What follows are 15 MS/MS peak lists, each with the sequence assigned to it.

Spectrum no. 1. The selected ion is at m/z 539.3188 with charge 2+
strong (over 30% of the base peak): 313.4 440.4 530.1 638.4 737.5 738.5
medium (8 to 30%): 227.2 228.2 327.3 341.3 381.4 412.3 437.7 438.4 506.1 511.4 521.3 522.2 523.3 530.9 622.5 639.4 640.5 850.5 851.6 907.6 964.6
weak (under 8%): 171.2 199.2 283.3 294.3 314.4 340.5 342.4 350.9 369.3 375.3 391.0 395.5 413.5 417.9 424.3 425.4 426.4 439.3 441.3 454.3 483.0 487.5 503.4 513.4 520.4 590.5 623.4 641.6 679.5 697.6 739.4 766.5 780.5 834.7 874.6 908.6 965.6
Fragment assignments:
171.2  b2+
228.2  b3+
294.3  y2+
313.4  a4+
341.3  b4+
369.3  y7++
381.4  y3+
412.3  a5+
438.4  y4+
439.3  y4+ 13C
440.4  b5+
441.3  b5+ 13C
454.3  y9++
483.0  y10++
513.4  a6+
520.4  y5-NH3+
530.1  prec-H2O++
622.5  b7-H2O+
623.4  b7-H2O+ 13C
638.4  y6+
639.4  y6+ 13C
640.5  b7+
641.6  b7+ 13C
679.5  b8-H2O+
697.6  b8+
737.5  y7+
738.5  y7+ 13C
766.5  b9-H2O+
850.5  y8+
851.6  y8+ 13C
907.6  y9+
908.6  y9+ 13C
964.6  y10+
965.6  y10+ 13C
Best candidate: LGGLVTVGSFK (confidence 99%)
Mods: none
Molecular formula: C50H84N12O14
Matched intensity: 75%
Bonds covered: 8 of 10
Observed mass: 1076.623 Da

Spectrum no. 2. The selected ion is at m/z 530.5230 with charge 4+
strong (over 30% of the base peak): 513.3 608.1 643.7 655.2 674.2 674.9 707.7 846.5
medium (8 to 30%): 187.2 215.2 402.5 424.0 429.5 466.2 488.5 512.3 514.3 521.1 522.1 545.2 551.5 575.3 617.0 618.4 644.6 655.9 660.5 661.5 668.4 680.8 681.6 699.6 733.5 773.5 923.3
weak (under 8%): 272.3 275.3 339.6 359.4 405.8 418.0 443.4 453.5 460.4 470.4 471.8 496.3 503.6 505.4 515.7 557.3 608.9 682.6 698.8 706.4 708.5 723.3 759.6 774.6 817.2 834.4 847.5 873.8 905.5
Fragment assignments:
275.3  y2+
429.5  y11+++
551.5  y9++
575.3  b6+
608.1  y10++
617.0  y16+++
643.7  y11++
655.2  y17+++
674.2  y18+++
706.4  b7+
707.7  y12++
759.6  b14++
817.2  b8-NH3+
834.4  b8+
905.5  b9+
923.3  b17++
Best candidate: VGDSESMQAIDRVEVIDKK (confidence 99%)
Mods: none
Molecular formula: C88H151N25O33S
Matched intensity: 43%
Bonds covered: 10 of 18
Observed mass: 2118.063 Da

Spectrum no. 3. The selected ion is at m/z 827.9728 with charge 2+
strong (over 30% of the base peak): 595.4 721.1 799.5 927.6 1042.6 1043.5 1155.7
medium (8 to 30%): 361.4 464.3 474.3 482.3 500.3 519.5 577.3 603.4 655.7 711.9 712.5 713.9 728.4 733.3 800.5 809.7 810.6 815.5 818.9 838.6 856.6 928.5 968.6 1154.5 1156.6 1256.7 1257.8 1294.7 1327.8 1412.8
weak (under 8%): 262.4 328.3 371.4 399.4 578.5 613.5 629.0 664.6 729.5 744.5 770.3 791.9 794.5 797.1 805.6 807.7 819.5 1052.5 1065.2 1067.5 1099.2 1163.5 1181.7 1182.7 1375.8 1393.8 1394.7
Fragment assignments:
328.3  b3+
361.4  y3+
371.4  a4+
399.4  b4+
464.3  y8++
474.3  y4+
482.3  b5-H2O+
500.3  b5+
595.4  b6-H2O+
603.4  y5+
613.5  b6+
629.0  y11++
721.1  y13++
728.4  b7+
729.5  b7+ 13C
799.5  y7+
800.5  y7+ 13C
818.9  prec-H2O++
838.6  b8-H2O+
856.6  b8+
927.6  y8+
928.5  y8+ 13C
1042.6  y9+
1043.5  y9+ 13C
1052.5  b10+
1155.7  y10+
1156.6  y10+ 13C
1163.5  b11-H2O+
1181.7  b11+
1256.7  y11+
1257.8  y11+ 13C
1294.7  b12+
1327.8  y12+
1375.8  b13-H2O+
1393.8  b13+
1394.7  b13+ 13C
Best candidate: TILATIDQPVELVSR (confidence 99%)
Mods: none
Molecular formula: C73H127N19O24
Matched intensity: 75%
Bonds covered: 11 of 14
Observed mass: 1653.931 Da

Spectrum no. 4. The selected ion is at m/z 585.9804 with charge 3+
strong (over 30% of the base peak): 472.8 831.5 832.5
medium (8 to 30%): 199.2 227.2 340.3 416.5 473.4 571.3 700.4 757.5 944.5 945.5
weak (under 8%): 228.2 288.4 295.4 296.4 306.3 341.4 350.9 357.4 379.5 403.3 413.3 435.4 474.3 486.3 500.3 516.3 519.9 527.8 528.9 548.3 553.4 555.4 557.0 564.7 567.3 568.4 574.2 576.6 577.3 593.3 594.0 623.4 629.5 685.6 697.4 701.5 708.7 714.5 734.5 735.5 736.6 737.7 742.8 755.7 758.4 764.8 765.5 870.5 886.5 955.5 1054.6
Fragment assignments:
500.3  b9++
516.3  y4+
568.4  b11-H2O++
571.3  b6+
577.3  b11++
593.3  y10++
700.4  y6+ or b7+
742.8  y13++
757.5  y7+
758.4  y7+ 13C
870.5  y8+
886.5  b8+
Best candidate: GTIDALEWIGPSLDLR (confidence 90%)
Mods: none
Molecular formula: C79H126N20O25
Matched intensity: 14%
Bonds covered: 6 of 15
Observed mass: 1754.919 Da

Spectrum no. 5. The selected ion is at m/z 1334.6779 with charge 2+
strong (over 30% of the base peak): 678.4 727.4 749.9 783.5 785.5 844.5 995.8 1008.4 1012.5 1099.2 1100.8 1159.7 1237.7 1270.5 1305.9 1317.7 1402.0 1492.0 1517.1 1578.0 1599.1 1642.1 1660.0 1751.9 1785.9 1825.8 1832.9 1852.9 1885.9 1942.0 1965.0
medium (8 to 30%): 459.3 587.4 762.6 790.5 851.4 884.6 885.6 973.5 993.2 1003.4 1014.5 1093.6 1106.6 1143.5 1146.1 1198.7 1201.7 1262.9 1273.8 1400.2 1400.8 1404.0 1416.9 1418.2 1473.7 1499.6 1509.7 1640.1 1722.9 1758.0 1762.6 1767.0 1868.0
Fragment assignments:
459.3  y4+
783.5  y7+
884.6  y8+
885.6  y8+ 13C
1012.5  y9+
1159.7  y10+
1416.9  y12+
1509.7  b15+
1660.0  y15+
1767.0  b17-H2O+
1868.0  b18-H2O+
1885.9  b18+
1965.0  b19-H2O+
Best candidate: SFSTLTSGVEGSVQEFQTPNIALQK (confidence 90%)
Mods: none
Molecular formula: C117H186N30O41
Matched intensity: 22%
Bonds covered: 7 of 24
Observed mass: 2667.341 Da

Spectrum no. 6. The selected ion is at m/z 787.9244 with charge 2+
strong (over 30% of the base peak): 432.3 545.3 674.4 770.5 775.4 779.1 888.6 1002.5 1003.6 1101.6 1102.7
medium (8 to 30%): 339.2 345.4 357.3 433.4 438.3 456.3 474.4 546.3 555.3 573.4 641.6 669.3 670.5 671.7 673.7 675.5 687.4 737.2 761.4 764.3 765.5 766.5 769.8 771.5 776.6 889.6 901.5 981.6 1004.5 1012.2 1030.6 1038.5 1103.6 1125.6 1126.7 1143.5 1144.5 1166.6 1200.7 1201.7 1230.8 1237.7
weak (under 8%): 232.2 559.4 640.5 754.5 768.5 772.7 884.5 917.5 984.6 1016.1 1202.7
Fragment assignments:
232.2  y2+
345.4  y3+
432.3  y4+
433.4  y4+ 13C
456.3  b5-H2O+
474.4  b5+
545.3  y5+
546.3  y5+ 13C
555.3  b6-H2O+
573.4  b6+
669.3  b7-H2O+
674.4  y6+
675.5  y6+ 13C
687.4  b7+
775.4  y7+
776.6  y7+ 13C
779.1  prec-H2O++
884.5  b9-NH3+
888.6  y8+
889.6  y8+ 13C
901.5  b9+
984.6  y9-H2O+
1002.5  y9+
1003.6  y9+ 13C
1030.6  b10+
1101.6  y10+
1102.7  y10+ 13C
1125.6  b11-H2O+
1126.7  b11-H2O+ 13C
1143.5  b11+
1144.5  b11+ 13C
1200.7  y11+
1230.8  b12+
Best candidate: TDGTVVNLTEISLGR (confidence 99%)
Mods: none
Molecular formula: C66H115N19O25
Matched intensity: 72%
Bonds covered: 10 of 14
Observed mass: 1573.834 Da

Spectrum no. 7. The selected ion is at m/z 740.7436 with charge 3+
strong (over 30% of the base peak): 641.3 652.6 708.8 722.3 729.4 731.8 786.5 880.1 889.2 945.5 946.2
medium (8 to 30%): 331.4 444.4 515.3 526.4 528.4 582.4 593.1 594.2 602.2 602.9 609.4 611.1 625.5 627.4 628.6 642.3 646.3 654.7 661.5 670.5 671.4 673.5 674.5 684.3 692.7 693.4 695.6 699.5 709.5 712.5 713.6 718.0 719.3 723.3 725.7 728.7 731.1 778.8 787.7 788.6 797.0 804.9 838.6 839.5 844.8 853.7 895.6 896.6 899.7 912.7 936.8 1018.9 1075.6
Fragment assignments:
331.4  y3+
444.4  y4+
515.3  y5+
528.4  b5+
582.4  b10++
611.1  b11++
628.6  y6+
652.6  b12-H2O++
661.5  b12++
699.5  y7+
718.0  b13++
778.8  y15++
786.5  y8+
797.0  b15++
853.7  b16++
880.1  b17-H2O++
889.2  b17++
899.7  y9+
912.7  y17++
945.5  b18++
1018.9  y19++
Best candidate: IALVMHNQQQGTISAIALPSK (confidence 99%)
Mods: none
Molecular formula: C97H166N28O29S
Matched intensity: 39%
Bonds covered: 13 of 20
Observed mass: 2219.209 Da

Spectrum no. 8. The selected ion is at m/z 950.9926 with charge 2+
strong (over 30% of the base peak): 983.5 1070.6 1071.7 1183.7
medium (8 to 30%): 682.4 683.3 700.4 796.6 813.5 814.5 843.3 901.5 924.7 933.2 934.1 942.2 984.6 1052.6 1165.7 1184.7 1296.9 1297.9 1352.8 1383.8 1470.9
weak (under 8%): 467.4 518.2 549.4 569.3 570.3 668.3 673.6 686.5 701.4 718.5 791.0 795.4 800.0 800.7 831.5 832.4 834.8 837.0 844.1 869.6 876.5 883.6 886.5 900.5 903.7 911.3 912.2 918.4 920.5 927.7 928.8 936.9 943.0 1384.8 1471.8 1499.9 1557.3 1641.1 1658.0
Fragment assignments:
518.2  b5+
549.4  y5+
686.5  y6+
700.4  b7-H2O+
800.0  y15++
813.5  b8-H2O+
814.5  b8-NH3+
831.5  b8+
843.3  y16++
886.5  y8+
900.5  b9-H2O+
901.5  b9-NH3+
918.4  b9+
942.2  prec-H2O++
983.5  y9+
984.6  y9+ 13C
1052.6  y10-H2O+
1070.6  y10+
1071.7  y10+ 13C
1165.7  y11-H2O+
1183.7  y11+
1184.7  y11+ 13C
1296.9  y12+
1297.9  y12+ 13C
1352.8  b13+
1383.8  y13+
1384.8  y13+ 13C
1470.9  y14+
1499.9  b14+
1658.0  b16+
Best candidate: NTSQSSIISPSLHFGTPK (confidence 99%)
Mods: none
Molecular formula: C83H133N23O28
Matched intensity: 72%
Bonds covered: 13 of 17
Observed mass: 1899.971 Da

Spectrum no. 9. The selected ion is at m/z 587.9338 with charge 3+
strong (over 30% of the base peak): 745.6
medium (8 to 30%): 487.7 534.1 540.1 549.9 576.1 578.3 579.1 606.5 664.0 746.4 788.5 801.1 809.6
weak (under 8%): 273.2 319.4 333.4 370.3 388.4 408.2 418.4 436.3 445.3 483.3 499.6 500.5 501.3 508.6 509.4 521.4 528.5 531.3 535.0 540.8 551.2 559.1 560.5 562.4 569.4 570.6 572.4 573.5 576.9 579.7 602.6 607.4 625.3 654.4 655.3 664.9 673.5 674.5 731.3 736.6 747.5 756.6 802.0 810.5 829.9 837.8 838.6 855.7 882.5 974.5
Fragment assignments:
273.2  b3+
436.3  b4+
521.4  y8++
534.1  b5-NH3+ or y13-H2O+++
540.1  y13+++
549.9  y9++
551.2  b5+
606.5  y10++
664.0  y11++
745.6  y12++
809.6  y13++
Best candidate: SGQYDLGHSASYYWK (confidence 99%)
Mods: none
Molecular formula: C81H108N20O25
Matched intensity: 44%
Bonds covered: 6 of 14
Observed mass: 1760.780 Da

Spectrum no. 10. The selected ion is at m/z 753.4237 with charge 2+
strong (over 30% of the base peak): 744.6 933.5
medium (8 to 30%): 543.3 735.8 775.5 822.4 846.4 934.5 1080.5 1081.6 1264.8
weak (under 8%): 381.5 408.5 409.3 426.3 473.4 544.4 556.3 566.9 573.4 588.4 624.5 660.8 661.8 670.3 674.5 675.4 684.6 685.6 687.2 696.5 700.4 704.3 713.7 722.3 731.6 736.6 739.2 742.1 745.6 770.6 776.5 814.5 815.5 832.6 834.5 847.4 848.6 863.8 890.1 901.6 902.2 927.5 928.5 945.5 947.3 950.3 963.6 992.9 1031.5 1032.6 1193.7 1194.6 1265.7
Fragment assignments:
409.3  b4-NH3+
426.3  b4+
543.3  y5+
544.4  y5+ 13C
556.3  b5-NH3+
573.4  b5+
674.5  y6+
744.6  prec-H2O++
775.5  y7+
776.5  y7+ 13C
814.5  b8-H2O+
832.6  b8+
846.4  y8+
847.4  y8+ 13C
933.5  y9+
934.5  y9+ 13C
945.5  b9-H2O+
963.6  b9+
1080.5  y10+
1081.6  y10+ 13C
1193.7  y11+
1264.8  y12+
1265.7  y12+ 13C
Best candidate: QIALFSATMPSVIK (confidence 99%)
Mods: none
Molecular formula: C69H116N16O19S
Matched intensity: 64%
Bonds covered: 8 of 13
Observed mass: 1504.833 Da

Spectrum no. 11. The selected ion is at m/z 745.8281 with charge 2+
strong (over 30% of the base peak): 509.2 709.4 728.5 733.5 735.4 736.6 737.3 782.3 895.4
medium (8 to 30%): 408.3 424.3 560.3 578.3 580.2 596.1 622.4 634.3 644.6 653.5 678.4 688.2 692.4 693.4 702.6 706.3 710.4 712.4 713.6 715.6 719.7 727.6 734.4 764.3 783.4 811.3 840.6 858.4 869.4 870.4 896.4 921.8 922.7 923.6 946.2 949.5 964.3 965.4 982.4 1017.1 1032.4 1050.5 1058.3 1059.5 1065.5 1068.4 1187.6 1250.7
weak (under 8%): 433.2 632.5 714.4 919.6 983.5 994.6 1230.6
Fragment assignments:
408.3  y3+
433.2  b4+
509.2  y4+
578.3  b5-H2O+
596.1  b5+
622.4  y5+
692.4  y6-NH3+
709.4  y6+
710.4  y6+ 13C
736.6  prec-H2O++
764.3  b6-H2O+
782.3  b6+
783.4  b6+ 13C
869.4  b7+
870.4  b7+ 13C
895.4  y7+
896.4  y7+ 13C
964.3  b8-H2O+
965.4  b8-H2O+ 13C
982.4  b8+
983.5  b8+ 13C
1058.3  y8+
1059.5  y8+ 13C
1065.5  b9-H2O+
1187.6  y9+
1230.6  b10+
Best candidate: STDEYWSLTM[Oxidation]NK (confidence 99%)
Mods: oxidation on M10
Molecular formula: C64H95N15O24S
Matched intensity: 54%
Bonds covered: 8 of 11
Observed mass: 1489.642 Da

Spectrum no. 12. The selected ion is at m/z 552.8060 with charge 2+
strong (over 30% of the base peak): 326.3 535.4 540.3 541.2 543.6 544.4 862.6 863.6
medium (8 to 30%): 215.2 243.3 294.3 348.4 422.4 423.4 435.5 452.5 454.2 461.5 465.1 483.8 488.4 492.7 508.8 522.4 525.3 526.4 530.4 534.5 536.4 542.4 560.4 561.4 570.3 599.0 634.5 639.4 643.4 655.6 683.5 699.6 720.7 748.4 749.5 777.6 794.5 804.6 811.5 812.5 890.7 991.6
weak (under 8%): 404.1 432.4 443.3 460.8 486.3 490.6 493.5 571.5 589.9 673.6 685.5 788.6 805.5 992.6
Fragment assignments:
215.2  a2+
243.3  b2+
294.3  y2+
422.4  y3+
443.3  a4+
535.4  y4+
536.4  y4+ 13C
542.4  a5+
543.6  prec-H2O++
570.3  b5+
571.5  b5+ 13C
634.5  y5+
683.5  b6+
794.5  b7-NH3+
811.5  b7+
862.6  y7+
863.6  y7+ 13C
991.6  y8+
992.6  y8+ 13C
Best candidate: IENNVLQFK (confidence 99%)
Mods: none
Molecular formula: C50H81N13O15
Matched intensity: 45%
Bonds covered: 6 of 8
Observed mass: 1103.597 Da

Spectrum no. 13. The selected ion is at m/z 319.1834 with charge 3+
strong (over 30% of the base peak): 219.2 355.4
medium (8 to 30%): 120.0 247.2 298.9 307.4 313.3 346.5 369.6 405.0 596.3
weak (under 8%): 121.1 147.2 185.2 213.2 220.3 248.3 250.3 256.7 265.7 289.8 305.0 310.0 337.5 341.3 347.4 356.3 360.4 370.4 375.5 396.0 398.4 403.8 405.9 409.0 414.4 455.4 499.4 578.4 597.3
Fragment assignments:
219.2  a2+
247.2  b2+
250.3  y4++
289.8  y5-H2O++
298.9  y5++
313.3  prec-H2O+++
346.5  y6-H2O++
355.4  y6++
360.4  b3+
398.4  y3+
405.0  y7++
499.4  y4+
596.3  y5+
597.3  y5+ 13C
Best candidate: FVIPTNHK (confidence 99%)
Mods: none
Molecular formula: C45H70N12O11
Matched intensity: 77%
Bonds covered: 5 of 7
Observed mass: 954.528 Da

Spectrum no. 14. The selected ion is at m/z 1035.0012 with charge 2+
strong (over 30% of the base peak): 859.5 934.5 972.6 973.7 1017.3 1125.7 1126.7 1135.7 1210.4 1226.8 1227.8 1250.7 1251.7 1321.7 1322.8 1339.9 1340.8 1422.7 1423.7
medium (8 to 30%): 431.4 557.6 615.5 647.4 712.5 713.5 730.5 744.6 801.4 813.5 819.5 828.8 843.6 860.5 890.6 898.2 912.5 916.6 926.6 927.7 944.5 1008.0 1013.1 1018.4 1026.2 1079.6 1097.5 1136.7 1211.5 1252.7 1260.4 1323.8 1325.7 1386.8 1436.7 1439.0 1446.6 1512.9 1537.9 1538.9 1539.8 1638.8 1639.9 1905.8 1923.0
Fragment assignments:
431.4  y4+ or b4+
615.5  y6+
647.4  b6+
730.5  b7-H2O+
744.6  y7+
801.4  b8-H2O+
819.5  b8+
859.5  y8+
860.5  y8+ 13C
934.5  b9+
972.6  y9+
973.7  y9+ 13C
1026.2  prec-H2O++
1097.5  b10+
1135.7  y10+
1136.7  y10+ 13C
1250.7  y11+
1321.7  y12+
1322.8  y12+ 13C
1325.7  b12+
1422.7  y13+
1423.7  y13+ 13C
1436.7  b13-H2O+
1537.9  y14+
1538.9  y14+ 13C
1638.8  b15+ or y15+
1905.8  b18-NH3+
1923.0  b18+
Best candidate: LTDTTDTADYLDEALNAVK (confidence 99%)
Mods: none
Molecular formula: C88H141N21O36
Matched intensity: 46%
Bonds covered: 10 of 18
Observed mass: 2067.988 Da

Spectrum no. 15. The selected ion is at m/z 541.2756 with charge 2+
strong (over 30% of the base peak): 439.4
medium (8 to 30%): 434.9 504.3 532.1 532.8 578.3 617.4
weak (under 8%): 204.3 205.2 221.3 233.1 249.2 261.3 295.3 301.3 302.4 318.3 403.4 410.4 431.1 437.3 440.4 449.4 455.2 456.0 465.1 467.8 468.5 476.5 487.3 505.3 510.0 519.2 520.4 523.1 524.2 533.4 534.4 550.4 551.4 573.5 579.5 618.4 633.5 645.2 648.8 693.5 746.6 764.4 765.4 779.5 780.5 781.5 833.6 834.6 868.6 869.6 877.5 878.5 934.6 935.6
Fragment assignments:
318.3  y3+
437.3  a4+
439.4  y7++
465.1  b4+
467.8  y8++
504.3  y4+
505.3  y4+ 13C
532.1  prec-H2O++
550.4  a5+
578.3  b5+
579.5  b5+ 13C
617.4  y5+
618.4  y5+ 13C
764.4  b6+
765.4  b6+ 13C
780.5  y6+
781.5  y6+ 13C
877.5  y7+
878.5  b7+
934.6  y8+
Best candidate: FGPYIWNGK (confidence 99%)
Mods: none
Molecular formula: C54H72N12O12
Matched intensity: 66%
Bonds covered: 7 of 8
Observed mass: 1080.537 Da

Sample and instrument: The study covers Bathymodiolus thermophilus and Bathymodiolus azoricus. Protein digestion was performed with trypsin. Fragment m/z values are accurate only to about 0.5.